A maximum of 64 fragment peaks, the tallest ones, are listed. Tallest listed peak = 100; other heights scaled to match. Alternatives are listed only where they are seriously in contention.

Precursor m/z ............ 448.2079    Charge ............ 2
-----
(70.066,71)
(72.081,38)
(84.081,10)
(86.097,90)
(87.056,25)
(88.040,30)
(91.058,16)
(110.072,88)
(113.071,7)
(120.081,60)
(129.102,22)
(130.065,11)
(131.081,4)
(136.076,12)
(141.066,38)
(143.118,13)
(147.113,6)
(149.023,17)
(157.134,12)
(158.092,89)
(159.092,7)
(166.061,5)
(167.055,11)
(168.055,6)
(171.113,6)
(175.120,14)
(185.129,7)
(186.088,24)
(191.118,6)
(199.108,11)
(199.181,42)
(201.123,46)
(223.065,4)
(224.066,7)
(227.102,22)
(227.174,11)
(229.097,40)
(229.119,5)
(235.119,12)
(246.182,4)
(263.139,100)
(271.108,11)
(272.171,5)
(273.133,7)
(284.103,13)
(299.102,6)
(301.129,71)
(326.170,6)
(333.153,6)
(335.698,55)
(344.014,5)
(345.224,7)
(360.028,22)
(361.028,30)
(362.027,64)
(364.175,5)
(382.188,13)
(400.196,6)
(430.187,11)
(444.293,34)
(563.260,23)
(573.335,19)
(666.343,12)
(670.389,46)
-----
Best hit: NAFYHPF, 0.40; else something else, 0.60
Precursor neutral mass: 894.401 Da
Ion assignments: 70.066 (imm(P)); 87.056 (a1); 110.072 (imm(H)); 120.081 (imm(F)); 136.076 (imm(Y)); 158.092 (a2); 186.088 (b2); 263.139 (y2); 333.153 (b3); 382.188 (y3-H2O); 400.196 (y3); 563.260 (y4)

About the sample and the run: The analysed material came from Verticillium dahliae JR2. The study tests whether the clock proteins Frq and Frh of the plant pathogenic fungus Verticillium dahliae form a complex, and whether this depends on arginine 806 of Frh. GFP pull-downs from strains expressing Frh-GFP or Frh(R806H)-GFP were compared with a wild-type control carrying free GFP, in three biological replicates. Proteins were cut into peptides with trypsin. Acquired on Q Exactive HF. The software merged each recognised isotope cluster into one peak at charge 1.